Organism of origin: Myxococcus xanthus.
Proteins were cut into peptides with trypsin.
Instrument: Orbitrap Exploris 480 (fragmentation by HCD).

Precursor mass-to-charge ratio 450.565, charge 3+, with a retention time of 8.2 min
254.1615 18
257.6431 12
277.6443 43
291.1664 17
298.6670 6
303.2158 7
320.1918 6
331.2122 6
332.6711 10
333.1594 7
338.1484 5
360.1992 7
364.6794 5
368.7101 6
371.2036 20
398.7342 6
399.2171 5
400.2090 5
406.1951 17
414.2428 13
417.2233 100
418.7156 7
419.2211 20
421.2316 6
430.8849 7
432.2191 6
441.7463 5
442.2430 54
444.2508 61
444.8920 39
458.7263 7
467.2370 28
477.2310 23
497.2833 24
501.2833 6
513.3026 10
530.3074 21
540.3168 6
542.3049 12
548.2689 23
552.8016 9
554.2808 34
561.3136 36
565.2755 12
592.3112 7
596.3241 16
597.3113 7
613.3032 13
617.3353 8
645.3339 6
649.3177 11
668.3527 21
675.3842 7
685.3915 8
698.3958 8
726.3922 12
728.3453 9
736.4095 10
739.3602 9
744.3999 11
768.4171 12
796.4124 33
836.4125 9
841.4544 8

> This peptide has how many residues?
12 residues in total.

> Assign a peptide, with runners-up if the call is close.
#1 RPYPPGQHGQGR (confident, 99%)

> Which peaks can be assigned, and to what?
m/z 254.1615: b2
m/z 257.6431: b4(2+)
m/z 277.6443: y5(2+)
m/z 333.1594: y6-NH3(2+)
m/z 360.1992: y3
m/z 399.2171: b3-H2O
m/z 417.2233: b3
m/z 444.8920: precursor-NH3(3+)
m/z 458.7263: b8-NH3(2+)
m/z 467.2370: b8(2+)
m/z 554.2808: y5
m/z 668.3527: b6
m/z 739.3602: y7
m/z 768.4171: a7
m/z 796.4124: b7
m/z 836.4125: y8

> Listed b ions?
b2, b3, b4, b6, b7 and b8.